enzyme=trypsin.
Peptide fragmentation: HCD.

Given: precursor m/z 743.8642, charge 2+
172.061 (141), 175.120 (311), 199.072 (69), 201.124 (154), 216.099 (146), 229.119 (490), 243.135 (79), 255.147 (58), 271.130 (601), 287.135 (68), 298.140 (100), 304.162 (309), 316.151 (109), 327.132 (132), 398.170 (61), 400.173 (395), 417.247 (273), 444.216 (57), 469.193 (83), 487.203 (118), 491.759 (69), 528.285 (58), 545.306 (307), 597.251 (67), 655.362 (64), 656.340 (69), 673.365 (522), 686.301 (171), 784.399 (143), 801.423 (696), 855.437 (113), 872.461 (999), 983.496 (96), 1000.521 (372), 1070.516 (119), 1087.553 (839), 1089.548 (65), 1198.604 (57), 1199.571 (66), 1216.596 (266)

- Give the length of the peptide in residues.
  Residues: 12.

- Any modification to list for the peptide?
  Yes (acetylation on the N-terminus).

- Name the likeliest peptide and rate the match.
  [Acetyl]-EVESQAQQQLER [secure]

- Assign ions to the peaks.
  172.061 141 b_1
175.120 311 y_1
199.072 69 n/a
201.124 154 VE-CO internal
216.099 146 SQ internal
229.119 490 VE internal
243.135 79 a_2
255.147 58 n/a
271.130 601 b_2
287.135 68 y_2-NH3
298.140 100 VES-H2O internal
304.162 309 y_2
316.151 109 VES internal
327.132 132 n/a
398.170 61 n/a
400.173 395 b_3
417.247 273 y_3
444.216 57 n/a
469.193 83 b_4-H2O
487.203 118 b_4
491.759 69 y_8-H2O(2+)
528.285 58 n/a
545.306 307 y_4
597.251 67 b_5-H2O
655.362 64 n/a
656.340 69 y_5-NH3
673.365 522 y_5
686.301 171 b_6
784.399 143 y_6-NH3
801.423 696 y_6
855.437 113 y_7-NH3
872.461 999 y_7
983.496 96 y_8-NH3
1000.521 372 y_8
1070.516 119 n/a
1087.553 839 y_9
1089.548 65 n/a
1198.604 57 n/a
1199.571 66 y_10-NH3
1216.596 266 y_10

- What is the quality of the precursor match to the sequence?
  Calculation gives m/z 743.8603, hence an error of +5.3 ppm.

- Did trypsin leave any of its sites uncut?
  No missed sites.

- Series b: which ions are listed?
  b1, b2, b3, b4 and b6.